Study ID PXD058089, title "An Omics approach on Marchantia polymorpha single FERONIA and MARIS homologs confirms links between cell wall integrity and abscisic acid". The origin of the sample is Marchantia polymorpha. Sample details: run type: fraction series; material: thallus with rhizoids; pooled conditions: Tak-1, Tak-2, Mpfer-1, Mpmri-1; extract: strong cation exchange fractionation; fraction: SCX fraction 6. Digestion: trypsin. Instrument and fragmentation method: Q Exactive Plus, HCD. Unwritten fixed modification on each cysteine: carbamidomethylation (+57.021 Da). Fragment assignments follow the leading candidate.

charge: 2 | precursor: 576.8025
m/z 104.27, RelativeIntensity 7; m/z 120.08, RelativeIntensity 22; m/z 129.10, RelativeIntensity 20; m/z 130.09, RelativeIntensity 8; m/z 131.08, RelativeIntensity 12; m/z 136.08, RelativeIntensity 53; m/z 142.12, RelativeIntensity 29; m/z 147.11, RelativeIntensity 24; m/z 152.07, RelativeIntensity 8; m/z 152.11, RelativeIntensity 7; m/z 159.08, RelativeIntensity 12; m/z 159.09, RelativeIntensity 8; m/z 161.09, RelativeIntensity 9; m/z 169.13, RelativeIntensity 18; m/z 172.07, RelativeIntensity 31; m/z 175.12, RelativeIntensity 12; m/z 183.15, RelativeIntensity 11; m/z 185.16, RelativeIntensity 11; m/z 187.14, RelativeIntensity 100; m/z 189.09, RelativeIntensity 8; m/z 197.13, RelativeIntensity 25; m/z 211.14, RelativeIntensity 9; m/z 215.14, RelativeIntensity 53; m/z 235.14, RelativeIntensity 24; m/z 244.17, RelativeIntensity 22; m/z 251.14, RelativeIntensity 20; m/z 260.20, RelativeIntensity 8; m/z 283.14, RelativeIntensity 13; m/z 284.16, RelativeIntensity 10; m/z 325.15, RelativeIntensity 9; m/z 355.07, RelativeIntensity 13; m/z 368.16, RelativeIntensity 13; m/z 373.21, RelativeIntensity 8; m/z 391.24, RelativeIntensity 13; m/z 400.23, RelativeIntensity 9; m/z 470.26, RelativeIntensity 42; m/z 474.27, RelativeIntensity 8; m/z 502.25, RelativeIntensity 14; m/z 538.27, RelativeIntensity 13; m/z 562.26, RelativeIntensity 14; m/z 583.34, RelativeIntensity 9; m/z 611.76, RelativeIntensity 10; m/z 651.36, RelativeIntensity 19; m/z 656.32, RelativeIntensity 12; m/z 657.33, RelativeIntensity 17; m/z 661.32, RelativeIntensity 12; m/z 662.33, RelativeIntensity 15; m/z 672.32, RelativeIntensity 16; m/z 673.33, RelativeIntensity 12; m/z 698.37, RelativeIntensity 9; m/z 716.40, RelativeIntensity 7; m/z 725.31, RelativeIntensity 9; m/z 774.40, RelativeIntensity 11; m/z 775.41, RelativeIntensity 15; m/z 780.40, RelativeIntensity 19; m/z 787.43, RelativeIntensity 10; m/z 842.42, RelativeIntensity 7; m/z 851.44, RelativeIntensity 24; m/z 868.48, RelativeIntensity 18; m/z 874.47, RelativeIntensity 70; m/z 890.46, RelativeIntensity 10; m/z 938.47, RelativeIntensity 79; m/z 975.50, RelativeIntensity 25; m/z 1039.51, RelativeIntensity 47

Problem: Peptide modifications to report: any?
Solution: Yes, namely oxidation on M7.

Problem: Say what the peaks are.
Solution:
- a2, 187.14
- y8, 938.47
- y8-CH4SO, 874.47
- b2, 215.14
- y9, 1039.51
- b2-H2O, 197.13
- y1, 147.11
- y7, 851.44
- y1-H2O, 129.10
- y5, 651.36
- y6, 780.40
- b5, 502.25
- y3, 391.24
- y4, 538.27
- b3-H2O, 284.16
- y7-CH4SO, 787.43
- b7-CH4SO, 698.37
- y1-NH3, 130.09
- y2, 260.20
- y4-CH4SO, 474.27
- b4, 373.21
- y6-CH4SO, 716.40

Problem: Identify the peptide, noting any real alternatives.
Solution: ITSAELM(ox)MLK (prob. 0.95); or ITSAELMM(ox)LK (prob. 0.05)

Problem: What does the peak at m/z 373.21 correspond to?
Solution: mz=373.21; ion=b4; description=the first 4 residues (ITSA), charge 1+

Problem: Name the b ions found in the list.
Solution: b2, b4 and b5.